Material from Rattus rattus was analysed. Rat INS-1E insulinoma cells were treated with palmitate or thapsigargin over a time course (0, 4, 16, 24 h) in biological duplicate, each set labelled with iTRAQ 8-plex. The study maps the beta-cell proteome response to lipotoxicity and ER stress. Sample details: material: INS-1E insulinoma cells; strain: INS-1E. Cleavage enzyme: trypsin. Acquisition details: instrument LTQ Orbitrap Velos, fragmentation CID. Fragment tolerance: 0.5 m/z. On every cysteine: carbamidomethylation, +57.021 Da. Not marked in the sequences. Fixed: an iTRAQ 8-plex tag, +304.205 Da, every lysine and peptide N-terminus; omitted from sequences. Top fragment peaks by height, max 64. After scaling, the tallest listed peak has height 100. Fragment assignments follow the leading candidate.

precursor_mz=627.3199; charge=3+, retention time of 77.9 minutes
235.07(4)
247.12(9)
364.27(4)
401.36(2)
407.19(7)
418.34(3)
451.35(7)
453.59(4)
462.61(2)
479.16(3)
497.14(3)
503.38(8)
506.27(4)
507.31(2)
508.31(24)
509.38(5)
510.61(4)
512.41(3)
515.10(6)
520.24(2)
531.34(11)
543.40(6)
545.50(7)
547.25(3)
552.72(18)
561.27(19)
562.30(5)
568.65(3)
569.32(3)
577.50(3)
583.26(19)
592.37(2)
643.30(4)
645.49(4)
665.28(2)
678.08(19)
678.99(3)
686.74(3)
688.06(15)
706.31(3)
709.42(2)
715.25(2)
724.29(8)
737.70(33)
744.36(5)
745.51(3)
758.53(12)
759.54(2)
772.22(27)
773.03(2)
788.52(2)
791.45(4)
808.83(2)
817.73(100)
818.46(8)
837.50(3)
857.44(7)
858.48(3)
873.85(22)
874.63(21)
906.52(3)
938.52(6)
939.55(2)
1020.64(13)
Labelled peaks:
* 247.12 = y2 +LD
* 407.19 = y3 +C
* 506.27 = y4 +V
* 643.30 = y5 +H
* 744.36 = y6 +T
* 857.44 = y7 +L
* 709.42 = b4
* 837.50 = b5 +Q
* 512.41 = b7++ +SV
* 688.06 = b10++ +LTH
* 737.70 = b11++ +V
* 817.73 = b12++ +C
* 873.85 = b13++ +L
* 906.52 = b6-H2O
* 503.38 = b7-H2O++
* 745.51 = y6 M+1
* 858.48 = y7 M+1
Candidate sequences: {"DAAFQSVLTHVCLD": 0.99}
Modifications: only the fixed ones
Precursor error: -3.9 ppm
Intensity explained: 42%
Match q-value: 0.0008
Precursor neutral mass: 1878.938 Da
Order not shown by the fragments: D1-F4, S6-V7